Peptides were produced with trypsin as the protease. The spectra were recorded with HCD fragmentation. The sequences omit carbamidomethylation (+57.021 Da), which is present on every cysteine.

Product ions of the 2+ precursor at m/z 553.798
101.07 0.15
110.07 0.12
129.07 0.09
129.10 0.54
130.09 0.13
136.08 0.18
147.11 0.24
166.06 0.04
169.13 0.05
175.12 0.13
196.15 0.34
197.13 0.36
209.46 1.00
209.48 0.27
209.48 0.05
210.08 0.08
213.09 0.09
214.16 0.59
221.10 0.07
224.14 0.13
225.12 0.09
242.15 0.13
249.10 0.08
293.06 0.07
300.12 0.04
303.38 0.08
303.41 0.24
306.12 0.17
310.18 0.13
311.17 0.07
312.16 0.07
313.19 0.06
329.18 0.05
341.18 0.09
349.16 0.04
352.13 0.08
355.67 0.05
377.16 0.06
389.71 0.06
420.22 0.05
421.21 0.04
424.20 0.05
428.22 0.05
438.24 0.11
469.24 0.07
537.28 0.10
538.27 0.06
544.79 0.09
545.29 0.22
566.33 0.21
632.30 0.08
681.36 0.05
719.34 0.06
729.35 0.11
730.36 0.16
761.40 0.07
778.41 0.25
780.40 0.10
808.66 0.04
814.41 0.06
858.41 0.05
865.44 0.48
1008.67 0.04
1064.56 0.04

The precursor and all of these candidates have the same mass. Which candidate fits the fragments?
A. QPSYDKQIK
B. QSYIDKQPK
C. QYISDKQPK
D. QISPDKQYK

(D)
Matching b and y ions: 3 for A, 1 for B, 1 for C and 11 for D.

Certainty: 99%
Fragment assignments: a2 (214.16) | y1-H2O (129.10) | y7 (865.44) | y6 (778.41) | y1 (147.11) | y4 (566.33) | immonium Y (136.08) | a1 (101.07) | y1-NH3 (130.09) | b2 (242.15) | y2 (310.18) | b2-H2O (224.14) | y3 (438.24) | int(PD) (213.09) | y5(2+) (341.18) | b2-NH3 (225.12) | prec-H2O(2+) (544.79) | int(PDKQY) (632.30) | int(PDKQ) (469.24) | b3-H2O (311.17) | b3-NH3 (312.16) | y6(2+) (389.71) | y5 (681.36) | b3 (329.18) | y3-H2O (420.22) | int(SPDK) (428.22) | int(SPD) (300.12) | y3-NH3 (421.21)